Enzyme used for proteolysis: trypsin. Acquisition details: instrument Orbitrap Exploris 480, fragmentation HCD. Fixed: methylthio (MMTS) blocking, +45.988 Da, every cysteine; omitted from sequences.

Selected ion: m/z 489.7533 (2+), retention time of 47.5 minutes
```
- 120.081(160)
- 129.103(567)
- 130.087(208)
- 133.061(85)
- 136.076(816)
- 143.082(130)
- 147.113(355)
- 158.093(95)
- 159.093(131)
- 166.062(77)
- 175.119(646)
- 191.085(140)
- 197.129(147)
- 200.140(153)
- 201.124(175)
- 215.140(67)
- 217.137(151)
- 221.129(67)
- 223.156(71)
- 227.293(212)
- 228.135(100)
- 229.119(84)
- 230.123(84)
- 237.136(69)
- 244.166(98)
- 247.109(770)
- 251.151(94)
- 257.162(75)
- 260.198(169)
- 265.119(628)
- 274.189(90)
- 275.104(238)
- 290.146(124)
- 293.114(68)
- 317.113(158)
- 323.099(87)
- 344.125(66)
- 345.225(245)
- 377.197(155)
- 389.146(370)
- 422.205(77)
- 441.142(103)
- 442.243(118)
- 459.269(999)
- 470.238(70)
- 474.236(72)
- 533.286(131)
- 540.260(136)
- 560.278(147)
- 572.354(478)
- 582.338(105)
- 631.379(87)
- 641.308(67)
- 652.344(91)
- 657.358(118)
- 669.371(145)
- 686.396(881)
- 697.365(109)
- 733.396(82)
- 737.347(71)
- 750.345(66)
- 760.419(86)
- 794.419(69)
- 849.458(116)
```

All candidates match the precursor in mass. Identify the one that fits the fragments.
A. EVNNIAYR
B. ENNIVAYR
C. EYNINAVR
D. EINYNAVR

C, i.e. EYNINAVR. Count of matched b and y ions: 3 for A, 2 for B, 8 for C and 5 for D.

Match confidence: very strong
Matched peaks: 459.269 is y4; 686.396 is y6; 136.076 is immonium Y; 175.119 is y1; 265.119 is a2; 572.354 is y5; 389.146 is b3-H2O; 345.225 is y3; 275.104 is b2-H2O; 200.140 is int. NI-CO; 669.371 is y6-NH3; 442.243 is y4-NH3; 849.458 is y7; 228.135 is int. NI; 158.093 is y1-NH3; 274.189 is y2; 257.162 is y2-NH3; 293.114 is b2